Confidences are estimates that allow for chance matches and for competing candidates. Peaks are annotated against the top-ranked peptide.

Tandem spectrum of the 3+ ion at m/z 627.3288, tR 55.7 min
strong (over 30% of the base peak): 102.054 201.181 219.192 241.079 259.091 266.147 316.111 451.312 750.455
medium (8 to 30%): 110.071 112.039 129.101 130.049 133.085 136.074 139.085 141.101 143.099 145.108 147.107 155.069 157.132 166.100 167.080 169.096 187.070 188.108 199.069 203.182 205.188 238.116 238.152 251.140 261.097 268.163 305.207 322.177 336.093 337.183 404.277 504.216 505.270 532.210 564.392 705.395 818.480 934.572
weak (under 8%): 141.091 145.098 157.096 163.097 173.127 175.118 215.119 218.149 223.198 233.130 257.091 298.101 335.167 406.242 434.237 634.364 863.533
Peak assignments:
y1 +K[+304.2054]: 451.31
y2 +I: 564.39
y4 +GE: 750.46
y5 +I: 863.53
y6 +A: 934.57
b1 +[+42.0106]-S: 130.05
b2 +E: 259.09
b3 +G: 316.11
b2-H2O: 241.08
b3-H2O: 298.10
a1: 102.05
internal VPA: 268.16
internal PAS[+79.9663]: 336.09
internal PAS[+79.9663]PV: 532.21
intact tag: 305.21
Interpretation: [+42.0106]-SEGVPAS[+79.9663]PVAIGEIK[+304.2054]
Posterior probability: 0.50
Other possibilities: [+42.0106]-SEGVPAS[+79.9663]PVAIGELK[+304.2054], 0.50
I/L variants: identical fragment masses.
Precursor neutral mass: 1878.965 Da

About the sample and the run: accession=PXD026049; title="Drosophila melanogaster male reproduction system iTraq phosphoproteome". The sample under study is from Drosophila melanogaster. Sample details: material: male reproductive system (testis, accessory gland, ejaculatory duct, ejaculatory bulb); extract: TiO2 phosphopeptide enrichment; mixed conditions: Wolbachia wMel-infected and uninfected males, 3 replicates each. Digest: trypsin. The instrument was Q Exactive HF, and the fragmentation method was HCD.